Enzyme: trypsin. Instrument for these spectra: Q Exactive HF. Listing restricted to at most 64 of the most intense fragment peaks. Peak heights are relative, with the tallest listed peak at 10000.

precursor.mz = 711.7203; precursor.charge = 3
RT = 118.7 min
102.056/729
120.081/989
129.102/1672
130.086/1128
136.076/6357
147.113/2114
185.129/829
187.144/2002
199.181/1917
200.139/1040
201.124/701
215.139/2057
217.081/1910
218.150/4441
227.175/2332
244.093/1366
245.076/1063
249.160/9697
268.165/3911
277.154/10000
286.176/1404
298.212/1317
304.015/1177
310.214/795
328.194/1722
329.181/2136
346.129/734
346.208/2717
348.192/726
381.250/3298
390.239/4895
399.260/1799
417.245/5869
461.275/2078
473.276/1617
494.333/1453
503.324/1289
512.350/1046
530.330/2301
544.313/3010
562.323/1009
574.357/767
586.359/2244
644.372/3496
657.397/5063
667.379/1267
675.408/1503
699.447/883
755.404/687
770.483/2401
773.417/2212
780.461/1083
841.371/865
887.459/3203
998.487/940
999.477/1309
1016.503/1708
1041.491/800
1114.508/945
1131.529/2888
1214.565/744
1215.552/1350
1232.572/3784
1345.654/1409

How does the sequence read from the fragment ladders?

Precursor (3+) at m/z 711.7203: neutral mass 2132.139 Da.

Reading the y ions from the C-terminus, with water plus a proton (19.018) as the start:
y1 147.113: +128.095 = K
y2 218.150: +71.037 = A
y3 346.208: +128.058 = Q
y4 417.245: +71.037 = A
y5 530.330: +113.085 = L/I
y6 644.372: +114.042 = N
y7 773.417: +129.045 = E
y8 887.459: +114.042 = N
y9 1016.503: +129.044 = E
y10 1131.529: +115.026 = D
y11 1232.572: +101.043 = T
y12 1345.654: +113.082 = L/I
Intact peptide (MH+) less the final y ion: 787.49 = a gap, not read here

b series, N-terminal residue first, counted from a proton (1.007):
b2 277.154: +276.147 = a gap consistent with L/I + Y
b3 390.239: +113.085 = L/I
b4 503.324: +113.085 = L/I
b5 574.357: +71.033 = A
b6 675.408: +101.051 = T

The complement of y 1345.654 lies 113.09 from b 675.408: L/I

Result: {276.147}LLATLLTDENENLAQAK, incomplete where a mass is shown. I and L are not distinguished.

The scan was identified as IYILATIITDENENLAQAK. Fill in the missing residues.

276.147 = IY (calculated 276.147)
Whole peptide: calculated 2132.136 Da, measured 2132.139.

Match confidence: almost certain, 99%
Peak annotations: 147.11 [y1]; 218.15 [y2]; 346.21 [y3]; 417.25 [y4]; 530.33 [y5]; 644.37 [y6]; 773.42 [y7]; 887.46 [y8]; 1016.50 [y9]; 1131.53 [y10]; 1232.57 [y11]; 1345.65 [y12]; 277.15 [b2]; 390.24 [b3]; 503.32 [b4]; 574.36 [b5]; 675.41 [b6]; 129.10 [y1-H2O]; 130.09 [y1-NH3]; 200.14 [y2-H2O]; 201.12 [y2-NH3]; 329.18 [y3-NH3]; 755.40 [y7-H2O]; 998.49 [y9-H2O]; 999.48 [y9-NH3]; 1114.51 [y10-NH3]; 1214.57 [y11-H2O]; 1215.55 [y11-NH3]; 657.40 [b6-H2O]; 770.48 [b7-H2O]; 249.16 [a2]; 185.13 [internal LA]; 187.14 [internal TI-CO]; 199.18 [internal IL-CO]; 215.14 [internal TI]; 217.08 [internal TD]; 227.18 [internal IL]; 244.09 [internal EN]; 245.08 [internal DE]; 268.17 [internal LAT-H2O]; 286.18 [internal LAT]; 298.21 [internal ILA]; 399.26 [internal ILAT]; 461.28 [internal YILA]; 102.06 [E immonium]; 136.08 [Y immonium]
Likely interfering peptide: IPNVSGVLVGSASLEMESFAK (3+), giving 667.38 [b7]; 780.46 [b8]; 841.37 [y7]; 1041.49 [y9]